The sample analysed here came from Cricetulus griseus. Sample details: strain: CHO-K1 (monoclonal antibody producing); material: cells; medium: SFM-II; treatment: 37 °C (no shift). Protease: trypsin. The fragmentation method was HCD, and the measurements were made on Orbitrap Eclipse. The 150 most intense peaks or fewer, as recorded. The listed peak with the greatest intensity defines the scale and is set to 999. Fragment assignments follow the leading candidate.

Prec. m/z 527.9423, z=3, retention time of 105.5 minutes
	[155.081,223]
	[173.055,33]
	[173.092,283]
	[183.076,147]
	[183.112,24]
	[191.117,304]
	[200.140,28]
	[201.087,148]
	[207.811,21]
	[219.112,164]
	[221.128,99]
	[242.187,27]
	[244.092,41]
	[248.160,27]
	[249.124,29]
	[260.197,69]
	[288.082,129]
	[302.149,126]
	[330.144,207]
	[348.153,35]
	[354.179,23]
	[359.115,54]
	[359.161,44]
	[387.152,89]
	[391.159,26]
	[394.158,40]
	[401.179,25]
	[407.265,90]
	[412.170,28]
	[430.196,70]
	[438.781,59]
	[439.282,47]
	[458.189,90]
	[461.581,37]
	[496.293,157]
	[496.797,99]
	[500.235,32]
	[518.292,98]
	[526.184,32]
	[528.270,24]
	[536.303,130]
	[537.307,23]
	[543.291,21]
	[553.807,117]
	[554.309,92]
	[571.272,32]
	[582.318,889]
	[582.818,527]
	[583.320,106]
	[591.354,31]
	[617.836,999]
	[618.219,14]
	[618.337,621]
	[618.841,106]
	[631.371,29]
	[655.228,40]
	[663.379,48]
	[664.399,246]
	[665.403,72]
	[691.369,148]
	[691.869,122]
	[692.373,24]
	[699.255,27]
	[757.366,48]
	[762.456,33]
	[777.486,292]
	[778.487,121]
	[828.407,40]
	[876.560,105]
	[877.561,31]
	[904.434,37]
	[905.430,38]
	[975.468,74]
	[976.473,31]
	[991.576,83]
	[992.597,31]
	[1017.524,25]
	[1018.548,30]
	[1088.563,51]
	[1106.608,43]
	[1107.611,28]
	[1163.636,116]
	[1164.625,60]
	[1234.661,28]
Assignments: [(260.197, "y2 +LK"), (407.265, "y3 +F"), (536.303, "y4 +E"), (664.399, "y5 +K"), (777.486, "y6 +I"), (876.560, "y7 +V"), (438.781, "y7^2+"), (991.576, "y8 +D"), (496.293, "y8^2+"), (1106.608, "y9 +D"), (553.807, "y9^2+"), (1163.636, "y10 +G"), (582.318, "y10^2+"), (1234.661, "y11 +A"), (617.836, "y11^2+"), (691.369, "y12^2+ +F"), (201.087, "b2 +EA"), (348.153, "b3 +F"), (242.187, "y2-H2O"), (518.292, "y4-H2O"), (183.076, "b2-H2O"), (330.144, "b3-H2O"), (401.179, "b4-H2O"), (173.092, "a2"), (173.055, "int(GD)"), (191.117, "int(AF-CO)"), (219.112, "int(AF)"), (244.092, "int(AGD)"), (288.082, "int(GDD)"), (387.152, "int(GDDV)"), (391.159, "int(FAGD)"), (439.282, "y7^2+ isotope"), (496.797, "y8^2+ isotope"), (537.307, "y4 isotope"), (554.309, "y9^2+ isotope"), (582.818, "y10^2+ isotope"), (583.320, "y10^2+ 2nd isotope"), (618.337, "y11^2+ isotope"), (618.841, "y11^2+ 2nd isotope"), (665.403, "y5 isotope"), (691.869, "y12^2+ isotope"), (692.373, "y12^2+ 2nd isotope"), (778.487, "y6 isotope"), (877.561, "y7 isotope"), (1107.611, "y9 isotope")]
Top hit: EAFAGDDVIKEFLK [0.99]
Elemental formula: C73H112N16O23
Calculated mass: 1580.8086 Da
Bonds covered: 11 of 13
Order not shown by the fragments: E1-A2, L13-K14